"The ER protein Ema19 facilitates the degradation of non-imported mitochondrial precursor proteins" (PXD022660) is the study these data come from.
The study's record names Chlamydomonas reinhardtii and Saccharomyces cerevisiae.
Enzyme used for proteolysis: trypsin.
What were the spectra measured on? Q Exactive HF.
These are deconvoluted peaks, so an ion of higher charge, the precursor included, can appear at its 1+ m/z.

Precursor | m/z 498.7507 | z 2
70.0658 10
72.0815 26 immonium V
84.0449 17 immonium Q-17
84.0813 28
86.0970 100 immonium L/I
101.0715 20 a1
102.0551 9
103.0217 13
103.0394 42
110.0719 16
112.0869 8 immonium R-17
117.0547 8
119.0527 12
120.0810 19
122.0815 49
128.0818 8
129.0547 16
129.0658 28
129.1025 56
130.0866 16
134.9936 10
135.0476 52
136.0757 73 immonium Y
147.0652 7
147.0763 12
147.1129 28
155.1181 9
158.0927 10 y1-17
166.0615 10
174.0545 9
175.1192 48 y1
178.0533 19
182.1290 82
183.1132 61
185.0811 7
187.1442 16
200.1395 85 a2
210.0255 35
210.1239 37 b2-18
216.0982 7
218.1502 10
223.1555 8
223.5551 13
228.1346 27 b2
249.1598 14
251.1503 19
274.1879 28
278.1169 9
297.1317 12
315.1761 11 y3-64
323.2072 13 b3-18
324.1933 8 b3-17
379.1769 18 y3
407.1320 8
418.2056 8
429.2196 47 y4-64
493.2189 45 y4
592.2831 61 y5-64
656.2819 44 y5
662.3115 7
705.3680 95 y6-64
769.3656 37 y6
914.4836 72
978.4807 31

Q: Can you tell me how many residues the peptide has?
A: 8 amino acid residues.

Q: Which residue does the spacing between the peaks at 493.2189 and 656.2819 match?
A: Gap: 163.0630 | Match: tyrosine (Y) | Residue mass: 163.0633

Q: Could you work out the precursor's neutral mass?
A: It comes to 995.487 Da, via (m/z − 1.00728) × 2.

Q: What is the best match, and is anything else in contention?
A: QVLYNGM(+15.99)R
Assignment confidence: 99%

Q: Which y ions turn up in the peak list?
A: y1, y3, y4, y5 and y6.

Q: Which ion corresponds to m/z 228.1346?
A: For m/z 228.1346, the assignment is b2: the first 2 residues (QV), charge 1+.

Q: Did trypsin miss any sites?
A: It has none.

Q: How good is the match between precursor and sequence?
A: The expected m/z is 498.7502, making the error +1.0 ppm.